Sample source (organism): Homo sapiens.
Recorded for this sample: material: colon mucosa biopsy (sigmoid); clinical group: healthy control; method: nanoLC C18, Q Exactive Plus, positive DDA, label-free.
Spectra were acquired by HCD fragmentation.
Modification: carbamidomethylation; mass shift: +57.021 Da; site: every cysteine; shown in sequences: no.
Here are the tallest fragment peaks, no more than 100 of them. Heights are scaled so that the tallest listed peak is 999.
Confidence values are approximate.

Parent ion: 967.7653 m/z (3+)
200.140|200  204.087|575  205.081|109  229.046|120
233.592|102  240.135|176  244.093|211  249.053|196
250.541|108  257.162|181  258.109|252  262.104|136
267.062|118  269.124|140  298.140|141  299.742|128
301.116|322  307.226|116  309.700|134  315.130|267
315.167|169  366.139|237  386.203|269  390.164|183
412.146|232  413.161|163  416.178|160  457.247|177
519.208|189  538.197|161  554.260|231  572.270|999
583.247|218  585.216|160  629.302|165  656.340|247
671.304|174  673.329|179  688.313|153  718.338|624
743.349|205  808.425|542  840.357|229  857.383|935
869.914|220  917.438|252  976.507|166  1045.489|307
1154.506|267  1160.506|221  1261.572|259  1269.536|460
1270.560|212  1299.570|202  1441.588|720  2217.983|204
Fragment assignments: 200.14 [internal-AK]; 205.08 [y2]; 244.09 [y3-H2O]; 257.16 [internal-QK]; 258.11 [b3]; 262.10 [y3]; 298.14 [internal-PAE]; 301.12 [internal-EGN]; 315.13 [b4]; 315.17 [internal-GKE]; 386.20 [internal-AGKE]; 390.16 [y5]; 416.18 [internal-TDQA]; 519.21 [y6]; 554.26 [b6-H2O]; 572.27 [b6]; 585.22 [internal-PAEN[+0.9840]GD]; 718.34 [y8]; 840.36 [b9-NH3]; 857.38 [b9]; 917.44 [y10]; 1045.49 [y11]; 1154.51 [b12]; 1160.51 [y12]; 1261.57 [y13]; 1269.54 [b13]; 1441.59 [b15]
Call: ADAGKEGNNPAEN[+0.9840]GDAKTDQAQKAEGAGDA (near certain, 99%)
Calculated monoisotopic mass: 2900.2656 Da | Mass error: +2.9 ppm | Matched intensity: 59% | Backbone bonds with an ion: 16 of 29 | Protein match: Non-histone chromosomal protein HMG-17 (HMGN2, P05204) | Protein positions: 60-89 | Organism: Homo sapiens | Neutral mass: 2900.274 Da | Stretches of unproven order: A1-A3, K5-E6, G7-N9, P10-E12, G14-D15, A16-K17, A21-Q22, K23-A24, G26-A27, D29-A30